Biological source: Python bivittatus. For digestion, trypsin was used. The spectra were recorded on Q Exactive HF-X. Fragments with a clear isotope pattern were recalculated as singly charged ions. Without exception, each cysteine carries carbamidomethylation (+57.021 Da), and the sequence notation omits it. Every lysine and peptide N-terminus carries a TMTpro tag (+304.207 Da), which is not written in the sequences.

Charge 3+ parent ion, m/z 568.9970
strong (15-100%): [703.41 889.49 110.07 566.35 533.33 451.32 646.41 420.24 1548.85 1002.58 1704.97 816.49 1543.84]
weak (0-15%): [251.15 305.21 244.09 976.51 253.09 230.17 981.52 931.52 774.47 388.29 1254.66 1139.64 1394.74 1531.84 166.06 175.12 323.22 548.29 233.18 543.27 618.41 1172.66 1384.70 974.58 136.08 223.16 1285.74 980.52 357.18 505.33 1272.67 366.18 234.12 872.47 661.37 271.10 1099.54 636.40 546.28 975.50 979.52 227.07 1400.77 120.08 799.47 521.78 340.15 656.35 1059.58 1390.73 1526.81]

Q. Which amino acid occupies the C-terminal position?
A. Lysine, i.e. K.

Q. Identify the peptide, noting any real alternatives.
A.
  DLLQDLHDK 99%

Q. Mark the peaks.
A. immonium H = 110.07; int LH-CO = 223.16; int QD = 244.09; int LH = 251.15; int HD = 253.09; intact tag = 305.21; int LQD = 357.18; int DLH = 366.18; b1 = 420.24; y1 = 451.32; a2 = 505.33; y6-NH3++ = 521.78; b2 = 533.33; y2 = 566.35; a3 = 618.41; b3 = 646.41; y3 = 703.41; b4 = 774.47; y4-NH3 = 799.47; y4 = 816.49; b5-NH3 = 872.47; b5 = 889.49; y5 = 931.52; a6 = 974.58; b6 = 1002.58; y6 = 1059.58; b7 = 1139.64; y7 = 1172.66; b8 = 1254.66; y8 = 1285.74; precursor = 1704.97

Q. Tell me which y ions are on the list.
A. y1, y2, y3, y4, y5, y6, y7 and y8.

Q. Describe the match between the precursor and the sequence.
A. We calculate m/z 568.9974, so the error is -0.7 ppm.

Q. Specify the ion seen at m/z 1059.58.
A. The peak at m/z 1059.58 is y6: the last 6 residues (QDLHDK), charge 1+.

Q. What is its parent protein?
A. Nuclear pore complex protein Nup205 (NUP205, A0A9F2R7A7), residues 1020 to 1028.